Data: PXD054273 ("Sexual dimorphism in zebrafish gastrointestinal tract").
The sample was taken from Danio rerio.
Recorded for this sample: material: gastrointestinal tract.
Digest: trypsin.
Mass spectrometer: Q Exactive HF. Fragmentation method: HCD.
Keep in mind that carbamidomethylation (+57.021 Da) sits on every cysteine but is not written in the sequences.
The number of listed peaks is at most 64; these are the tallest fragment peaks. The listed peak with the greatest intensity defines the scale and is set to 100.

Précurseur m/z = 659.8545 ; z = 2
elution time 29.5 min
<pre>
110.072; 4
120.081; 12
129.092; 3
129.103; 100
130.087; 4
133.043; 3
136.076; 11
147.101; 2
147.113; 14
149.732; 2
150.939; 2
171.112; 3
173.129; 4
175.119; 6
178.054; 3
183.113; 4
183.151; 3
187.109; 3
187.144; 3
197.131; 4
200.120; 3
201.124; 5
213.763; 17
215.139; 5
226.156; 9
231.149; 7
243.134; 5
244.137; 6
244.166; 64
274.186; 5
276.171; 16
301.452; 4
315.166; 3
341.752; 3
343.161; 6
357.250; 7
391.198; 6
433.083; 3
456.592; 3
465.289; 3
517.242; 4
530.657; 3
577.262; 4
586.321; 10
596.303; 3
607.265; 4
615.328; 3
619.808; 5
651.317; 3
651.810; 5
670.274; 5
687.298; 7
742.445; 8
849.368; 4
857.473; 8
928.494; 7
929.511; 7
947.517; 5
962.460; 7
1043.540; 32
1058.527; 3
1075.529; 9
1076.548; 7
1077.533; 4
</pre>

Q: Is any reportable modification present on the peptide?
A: Negative.

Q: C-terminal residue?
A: K, lysine.

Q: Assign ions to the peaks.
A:
120.081 → immonium F
129.103 → y1-H2O
130.087 → y1-NH3
147.113 → y1
226.156 → y2-H2O
244.166 → y2
276.171 → b2
315.166 → int(KDA)
357.250 → y3
391.198 → b3
577.262 → b5
586.321 → y11++
742.445 → y7
849.368 → b8
857.473 → y8
962.460 → b9
1043.540 → y10
1058.527 → b10-NH3

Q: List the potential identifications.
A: FKDADGTNLLPK - high, 99%

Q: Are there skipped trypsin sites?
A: The number of missed sites is 1: after K2.

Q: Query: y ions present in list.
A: y1, y2, y3, y7, y8, y10 and y11.

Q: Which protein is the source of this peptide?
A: 6-phosphogluconate dehydrogenase, decarboxylating (pgd, F1Q883), residues 270 to 281.